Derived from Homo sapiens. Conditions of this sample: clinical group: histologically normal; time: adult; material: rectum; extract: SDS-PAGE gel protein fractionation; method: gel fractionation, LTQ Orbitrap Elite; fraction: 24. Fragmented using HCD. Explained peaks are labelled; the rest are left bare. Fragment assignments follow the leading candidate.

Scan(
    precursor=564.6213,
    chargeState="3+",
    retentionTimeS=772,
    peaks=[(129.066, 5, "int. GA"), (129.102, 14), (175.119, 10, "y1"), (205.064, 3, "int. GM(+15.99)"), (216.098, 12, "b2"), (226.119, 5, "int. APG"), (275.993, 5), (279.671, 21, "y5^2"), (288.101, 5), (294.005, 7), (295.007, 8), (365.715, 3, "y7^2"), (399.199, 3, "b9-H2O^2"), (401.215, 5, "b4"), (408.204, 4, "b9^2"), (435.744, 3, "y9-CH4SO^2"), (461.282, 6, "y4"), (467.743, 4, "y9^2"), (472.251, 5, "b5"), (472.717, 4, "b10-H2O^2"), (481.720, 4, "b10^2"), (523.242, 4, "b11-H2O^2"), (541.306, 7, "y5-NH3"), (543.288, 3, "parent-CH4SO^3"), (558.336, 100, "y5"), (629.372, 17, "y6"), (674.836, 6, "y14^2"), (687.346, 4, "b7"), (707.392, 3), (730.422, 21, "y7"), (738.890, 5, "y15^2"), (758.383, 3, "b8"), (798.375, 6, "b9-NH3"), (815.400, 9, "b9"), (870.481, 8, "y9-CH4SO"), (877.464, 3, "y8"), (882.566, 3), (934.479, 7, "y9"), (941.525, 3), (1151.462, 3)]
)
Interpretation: TNKGASQAGM(+15.99)TAPGTKR
Reliability: 99%
Other candidates: none
PTMs: oxidation on M10; Formula: C67H118N24O25S; Monoisotopic mass: 1690.8421 Da; Error: +0.0 ppm; Share of listed intensity explained: 85%; Species: Homo sapiens; Measured neutral mass: 1690.842 Da